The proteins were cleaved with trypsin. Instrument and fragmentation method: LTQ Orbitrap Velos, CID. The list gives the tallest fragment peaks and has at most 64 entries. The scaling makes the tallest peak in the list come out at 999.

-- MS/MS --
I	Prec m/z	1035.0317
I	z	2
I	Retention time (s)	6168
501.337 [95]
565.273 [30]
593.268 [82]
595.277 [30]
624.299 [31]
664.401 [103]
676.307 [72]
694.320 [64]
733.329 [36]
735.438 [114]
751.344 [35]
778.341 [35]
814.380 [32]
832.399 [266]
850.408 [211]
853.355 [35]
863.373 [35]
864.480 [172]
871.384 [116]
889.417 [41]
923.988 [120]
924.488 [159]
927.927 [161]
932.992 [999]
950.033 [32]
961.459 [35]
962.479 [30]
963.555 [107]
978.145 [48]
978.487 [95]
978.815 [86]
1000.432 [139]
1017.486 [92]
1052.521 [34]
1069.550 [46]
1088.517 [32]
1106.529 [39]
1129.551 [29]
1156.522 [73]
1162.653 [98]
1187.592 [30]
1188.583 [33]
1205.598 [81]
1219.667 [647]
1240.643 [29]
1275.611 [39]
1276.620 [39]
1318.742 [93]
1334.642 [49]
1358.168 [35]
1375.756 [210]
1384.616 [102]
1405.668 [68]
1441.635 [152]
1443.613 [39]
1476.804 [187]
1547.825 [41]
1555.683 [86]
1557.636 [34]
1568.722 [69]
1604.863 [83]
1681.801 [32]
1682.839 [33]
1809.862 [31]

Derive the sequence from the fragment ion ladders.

At charge 2+, a precursor m/z of 1035.0317 gives a neutral mass of 2068.049 Da.

y ions, from the C-terminus, starting at water plus a proton (19.018):
y? 501.337: +482.319 = a stretch that the mass alone does not identify
y? 664.401: +163.064 = Y
y? 735.438: +71.037 = A
y? 864.480: +129.042 = E
y? 963.555: +99.075 = V
y? 1162.653: +199.098 = possibly A + Q
y? 1219.667: +57.014 = G
y? 1318.742: +99.075 = V
y? 1375.756: +57.014 = G
y? 1476.804: +101.048 = T
y? 1547.825: +71.021 = A
y? 1604.863: +57.038 = G
Remaining mass between the last y ion and MH+: 464.19 = a stretch that the mass alone does not identify

For the b series, read from the N-terminus and start from a proton (1.007):
b? 593.268: +592.261 = a stretch that the mass alone does not identify
b? 694.320: +101.052 = T
b? 751.344: +57.024 = G
b? 850.408: +99.064 = V
b? 1106.529: +256.121 = maybe Q + Q
b? 1205.598: +99.069 = V
b? 1334.642: +129.044 = E
b? 1405.668: +71.026 = A
b? 1568.722: +163.054 = Y
b? 1681.801: +113.079 = L/I
b? 1809.862: +128.061 = Q
Last b -> MH+ - H2O (whole peptide): 241.18 = possibly K + L/I

Reading, N- to C-terminus: [464.19 Da]GATGVG[199.098 Da]VEAYLQ[241.18 Da] (unresolved stretches are given as masses). Any L could be I.

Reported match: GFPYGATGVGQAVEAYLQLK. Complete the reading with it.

GFPY weighs 464.206, for the gap of 464.19.
QA weighs 199.096, for the gap of 199.098.
LK weighs 241.179, for the gap of 241.18.
Calculated mass 2068.063 Da; observed 2068.049 Da.

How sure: high, 90%
Matched peaks: 501.337: y4 | 565.273: a6 | 593.268: b6 | 664.401: y5 | 676.307: b7-H2O | 694.320: b7 | 733.329: b8-H2O | 735.438: y6 | 751.344: b8 | 832.399: b9-H2O | 850.408: b9 | 864.480: y7 | 889.417: b10-H2O | 923.988: y18-H2O²⁺ | 924.488: y18-NH3²⁺ | 932.992: y18²⁺ | 963.555: y8 | 1017.486: b11-H2O | 1088.517: b12-H2O | 1106.529: b12 | 1162.653: y10 | 1187.592: b13-H2O | 1188.583: b13-NH3 | 1205.598: b13 | 1219.667: y11 | 1318.742: y12 | 1334.642: b14 | 1375.756: y13 | 1405.668: b15 | 1476.804: y14 | 1547.825: y15 | 1568.722: b16 | 1604.863: y16 | 1681.801: b17 | 1809.862: b18